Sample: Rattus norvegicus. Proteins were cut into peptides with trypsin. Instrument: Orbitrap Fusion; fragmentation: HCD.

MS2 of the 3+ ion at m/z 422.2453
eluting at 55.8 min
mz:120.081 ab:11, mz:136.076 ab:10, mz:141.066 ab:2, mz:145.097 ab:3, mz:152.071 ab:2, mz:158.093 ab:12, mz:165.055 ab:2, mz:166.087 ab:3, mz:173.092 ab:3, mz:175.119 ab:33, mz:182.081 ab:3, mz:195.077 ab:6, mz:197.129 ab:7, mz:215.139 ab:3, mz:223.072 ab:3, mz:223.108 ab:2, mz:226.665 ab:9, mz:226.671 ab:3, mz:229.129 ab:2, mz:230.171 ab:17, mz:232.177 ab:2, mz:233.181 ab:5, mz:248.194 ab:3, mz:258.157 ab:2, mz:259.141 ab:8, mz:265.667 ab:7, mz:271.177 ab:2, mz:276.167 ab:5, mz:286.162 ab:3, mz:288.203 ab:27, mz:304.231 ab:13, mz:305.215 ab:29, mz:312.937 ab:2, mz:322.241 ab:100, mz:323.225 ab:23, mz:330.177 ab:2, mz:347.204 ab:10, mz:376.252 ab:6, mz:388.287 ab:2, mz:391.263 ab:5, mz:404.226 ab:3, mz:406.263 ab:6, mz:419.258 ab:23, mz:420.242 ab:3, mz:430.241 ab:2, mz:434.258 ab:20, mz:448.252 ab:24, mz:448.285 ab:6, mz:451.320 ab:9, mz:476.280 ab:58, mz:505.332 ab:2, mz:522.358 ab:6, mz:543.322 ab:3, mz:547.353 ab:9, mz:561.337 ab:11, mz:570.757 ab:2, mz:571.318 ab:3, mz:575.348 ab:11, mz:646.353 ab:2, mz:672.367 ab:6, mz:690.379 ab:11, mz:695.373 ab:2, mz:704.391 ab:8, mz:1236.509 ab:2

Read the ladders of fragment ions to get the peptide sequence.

At charge 3+, a precursor m/z of 422.2453 gives a neutral mass of 1263.714 Da.

y ions, from the C-terminus, starting at water plus a proton (19.018):
y1 175.119: +156.101 = R
y2 276.167: +101.048 = T
y3 347.204: +71.037 = A
y4 448.252: +101.048 = T
y5 561.337: +113.085 = L/I
y6 690.379: +129.042 = E
Mass difference, last y ion to MH+: 574.34 = maybe N + R, after taking off the terminal +304.21; order not shown

The b ions, taken from the N-terminus, build up from a proton (1.007):
b1 419.258: +418.251 = N with the terminal +304.21
b2 476.280: +57.022 = G
b3 575.348: +99.068 = V
b4 704.391: +129.043 = E

matched_peptide = [+304.2071]-NGVELTATR; calculated_mass = 1263.711 Da. The ladders do not distinguish L from I.

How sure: 0.99
Fragment matches:
- 145.097: internal TA-CO
- 158.093: y1-NH3
- 173.092: internal TA
- 175.119: y1
- 197.129: internal LT-H2O
- 215.139: internal LT
- 258.157: y2-H2O
- 259.141: y2-NH3
- 276.167: y2
- 305.215: tag ion
- 330.177: y3-NH3
- 347.204: y3
- 391.263: a1
- 419.258: b1
- 430.241: y4-H2O
- 448.252: y4
- 448.285: a2
- 476.280: b2
- 543.322: y5-H2O
- 547.353: a3
- 561.337: y5
- 575.348: b3
- 672.367: y6-H2O
- 690.379: y6
- 704.391: b4